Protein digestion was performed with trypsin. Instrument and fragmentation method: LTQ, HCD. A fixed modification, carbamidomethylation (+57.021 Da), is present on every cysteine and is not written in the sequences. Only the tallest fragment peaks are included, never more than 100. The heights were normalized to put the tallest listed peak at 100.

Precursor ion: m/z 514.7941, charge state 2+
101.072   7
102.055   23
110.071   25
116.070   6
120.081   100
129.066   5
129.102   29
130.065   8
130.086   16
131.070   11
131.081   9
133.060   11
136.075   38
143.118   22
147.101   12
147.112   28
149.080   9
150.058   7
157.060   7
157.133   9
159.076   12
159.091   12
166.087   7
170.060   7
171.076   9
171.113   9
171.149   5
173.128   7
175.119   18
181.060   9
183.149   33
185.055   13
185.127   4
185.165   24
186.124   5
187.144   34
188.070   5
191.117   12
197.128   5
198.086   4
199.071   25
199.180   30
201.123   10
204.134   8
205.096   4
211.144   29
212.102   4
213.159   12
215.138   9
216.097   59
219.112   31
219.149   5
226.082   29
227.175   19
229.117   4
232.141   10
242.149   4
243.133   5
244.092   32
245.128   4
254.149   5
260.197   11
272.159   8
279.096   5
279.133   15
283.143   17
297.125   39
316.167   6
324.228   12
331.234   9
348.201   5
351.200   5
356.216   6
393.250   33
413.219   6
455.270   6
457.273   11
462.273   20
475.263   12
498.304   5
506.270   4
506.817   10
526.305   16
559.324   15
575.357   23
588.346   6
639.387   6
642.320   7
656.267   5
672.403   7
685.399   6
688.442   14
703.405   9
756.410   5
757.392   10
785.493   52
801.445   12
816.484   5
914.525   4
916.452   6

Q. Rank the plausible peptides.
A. {"NEPLIMALK": "99%"}

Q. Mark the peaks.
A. {"147.112": "y1 +K", "260.197": "y2 +L", "331.234": "y3 +A", "462.273": "y4 +M", "575.357": "y5 +I", "688.442": "y6 +L", "785.493": "y7 +P", "393.250": "y7 2+", "244.092": "b2 +NE", "129.102": "y1-H2O", "130.086": "y1-NH3", "226.082": "b2-H2O", "216.097": "a2", "316.167": "internal IMA", "324.228": "internal PLI", "455.270": "internal PLIM", "526.305": "internal PLIMA", "639.387": "internal PLIMAL", "102.055": "imm. E"}

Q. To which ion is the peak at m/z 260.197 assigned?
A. What appears at m/z 260.197 is y2, namely the last 2 residues (LK), charge 1+.

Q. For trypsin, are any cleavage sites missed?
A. Zero missed sites.

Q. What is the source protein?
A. Nicalin (At3g44330, A0A654FDL4), residues 472 to 480; the same sequence is also encoded elsewhere (other genes: 3).

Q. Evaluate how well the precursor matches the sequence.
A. Computed m/z 514.7941, giving 0.0 ppm error.